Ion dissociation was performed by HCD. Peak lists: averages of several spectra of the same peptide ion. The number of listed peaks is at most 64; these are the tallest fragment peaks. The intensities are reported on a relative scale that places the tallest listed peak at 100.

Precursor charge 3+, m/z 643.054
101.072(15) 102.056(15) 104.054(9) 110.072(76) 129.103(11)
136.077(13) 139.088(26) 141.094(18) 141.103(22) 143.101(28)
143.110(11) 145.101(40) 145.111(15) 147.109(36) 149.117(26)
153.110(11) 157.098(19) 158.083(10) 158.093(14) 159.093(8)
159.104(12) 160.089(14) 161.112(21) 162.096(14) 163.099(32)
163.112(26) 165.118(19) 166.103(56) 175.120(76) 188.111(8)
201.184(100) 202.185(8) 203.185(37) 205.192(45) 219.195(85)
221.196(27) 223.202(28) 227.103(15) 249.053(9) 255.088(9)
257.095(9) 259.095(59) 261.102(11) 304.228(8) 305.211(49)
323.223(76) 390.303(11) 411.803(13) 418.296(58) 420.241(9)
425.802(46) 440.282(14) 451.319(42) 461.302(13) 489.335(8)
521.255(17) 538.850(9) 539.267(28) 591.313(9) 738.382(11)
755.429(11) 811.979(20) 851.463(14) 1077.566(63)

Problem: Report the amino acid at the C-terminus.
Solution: Arginine, i.e. R.

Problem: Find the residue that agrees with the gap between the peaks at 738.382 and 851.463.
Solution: That is a gap of 113.081, so it matches leucine or isoleucine (L/I) (residue mass 113.084).

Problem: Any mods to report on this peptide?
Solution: Yes, it is modified: an iTRAQ 8-plex tag on the N-terminus and an iTRAQ 8-plex tag on K2.

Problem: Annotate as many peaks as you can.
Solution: y1 +R at 175.120; y5 at 591.313; y6 +F at 738.382; y7 +L at 851.463; y9 +PE at 1077.566; y9^2 at 539.267; y10^2 +K[iTRAQ8plex] at 755.429; b1 +[iTRAQ8plex]-L at 418.296; b2^2 +K[iTRAQ8plex] at 425.802; b4^2 +PE at 538.850; y1-NH3 at 158.093; a1 at 390.303; Imm-E at 102.056; whole tag at 305.211

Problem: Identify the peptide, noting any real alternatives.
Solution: [iTRAQ8plex]-LK[iTRAQ8plex]PELFTSVER 99%

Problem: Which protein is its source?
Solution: Pyrimidine-specific ribonucleoside hydrolase RihA (rihA, P41409), residues 249 to 259.